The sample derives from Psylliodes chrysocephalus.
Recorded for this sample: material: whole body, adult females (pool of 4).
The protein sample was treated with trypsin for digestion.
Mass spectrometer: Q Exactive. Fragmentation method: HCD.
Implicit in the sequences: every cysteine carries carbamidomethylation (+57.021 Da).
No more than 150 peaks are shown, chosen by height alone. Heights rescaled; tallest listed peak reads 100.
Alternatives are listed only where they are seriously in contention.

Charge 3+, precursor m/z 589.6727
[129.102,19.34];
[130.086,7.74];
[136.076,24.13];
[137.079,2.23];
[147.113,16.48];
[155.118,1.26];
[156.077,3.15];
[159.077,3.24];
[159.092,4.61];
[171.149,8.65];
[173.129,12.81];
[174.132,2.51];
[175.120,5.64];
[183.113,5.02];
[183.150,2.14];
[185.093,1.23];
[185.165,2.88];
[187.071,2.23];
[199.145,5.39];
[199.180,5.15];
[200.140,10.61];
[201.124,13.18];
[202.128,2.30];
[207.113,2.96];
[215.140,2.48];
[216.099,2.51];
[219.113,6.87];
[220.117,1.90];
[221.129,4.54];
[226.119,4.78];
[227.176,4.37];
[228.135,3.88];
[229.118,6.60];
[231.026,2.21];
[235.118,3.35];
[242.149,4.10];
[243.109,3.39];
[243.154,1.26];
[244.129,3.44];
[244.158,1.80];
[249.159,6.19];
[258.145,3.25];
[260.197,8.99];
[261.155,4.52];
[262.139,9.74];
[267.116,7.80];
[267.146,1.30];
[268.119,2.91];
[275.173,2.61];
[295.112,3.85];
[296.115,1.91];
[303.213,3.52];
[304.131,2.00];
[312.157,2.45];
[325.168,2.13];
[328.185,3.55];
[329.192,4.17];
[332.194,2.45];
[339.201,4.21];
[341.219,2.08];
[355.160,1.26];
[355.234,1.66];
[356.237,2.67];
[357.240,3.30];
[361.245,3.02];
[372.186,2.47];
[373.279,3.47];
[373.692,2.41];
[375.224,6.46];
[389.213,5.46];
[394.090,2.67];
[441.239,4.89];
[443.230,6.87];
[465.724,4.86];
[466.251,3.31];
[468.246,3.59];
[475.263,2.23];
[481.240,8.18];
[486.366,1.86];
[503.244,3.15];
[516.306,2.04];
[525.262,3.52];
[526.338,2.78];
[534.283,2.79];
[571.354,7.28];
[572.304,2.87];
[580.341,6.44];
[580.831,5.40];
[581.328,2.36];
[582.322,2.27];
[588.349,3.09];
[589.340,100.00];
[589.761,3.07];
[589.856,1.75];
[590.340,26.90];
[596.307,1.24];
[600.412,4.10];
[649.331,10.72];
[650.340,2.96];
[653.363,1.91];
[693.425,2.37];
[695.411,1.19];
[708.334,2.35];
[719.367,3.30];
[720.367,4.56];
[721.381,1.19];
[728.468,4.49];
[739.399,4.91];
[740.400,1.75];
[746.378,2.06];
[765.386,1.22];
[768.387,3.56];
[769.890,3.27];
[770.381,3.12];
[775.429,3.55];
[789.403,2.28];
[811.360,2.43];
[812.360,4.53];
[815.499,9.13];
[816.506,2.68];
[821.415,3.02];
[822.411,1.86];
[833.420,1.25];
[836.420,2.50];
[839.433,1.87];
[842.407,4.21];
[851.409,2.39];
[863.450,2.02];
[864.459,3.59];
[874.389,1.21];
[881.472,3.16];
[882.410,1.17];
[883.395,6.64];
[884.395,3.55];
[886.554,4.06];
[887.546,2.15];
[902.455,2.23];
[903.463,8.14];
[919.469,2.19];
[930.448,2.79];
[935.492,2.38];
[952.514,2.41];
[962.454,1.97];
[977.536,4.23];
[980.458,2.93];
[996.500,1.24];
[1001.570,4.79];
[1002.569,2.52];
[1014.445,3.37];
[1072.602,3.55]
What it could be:
1) LDKPLQADASQNLIIK: high
Formula: C78H135N21O25; Theoretical neutral mass: 1765.9938 Da; Precursor error: +1.4 ppm; From protein: Dolichyl-diphosphooligosaccharide--protein glycosyltransferase subunit 2 (PSYICH_LOCUS5376, A0A9P0CQR2); Organism: Psylliodes chrysocephalus; Measured neutral mass: 1765.996 Da
Assigned peaks: 147.113 = y1 | 260.197 = y2 | 373.279 = y3 | 486.366 = y4 | 600.412 = y5 | 728.468 = y6 | 815.499 = y7 | 1001.570 = y9 | 1072.602 = y10 | 229.118 = b2 | 695.411 = b6 | 881.472 = b8 | 441.239 = b8++ | 952.514 = b9 | 129.102 = y1-H2O | 130.086 = y1-NH3 | 339.201 = b3-H2O | 275.173 = b5-H2O++ | 935.492 = b9-NH3 | 468.246 = b9-NH3++ | 201.124 = a2 | 341.219 = int. NLI | 596.307 = int. PLQADA | 202.128 = a2 isotope | 816.506 = y7 isotope | 1002.569 = y9 isotope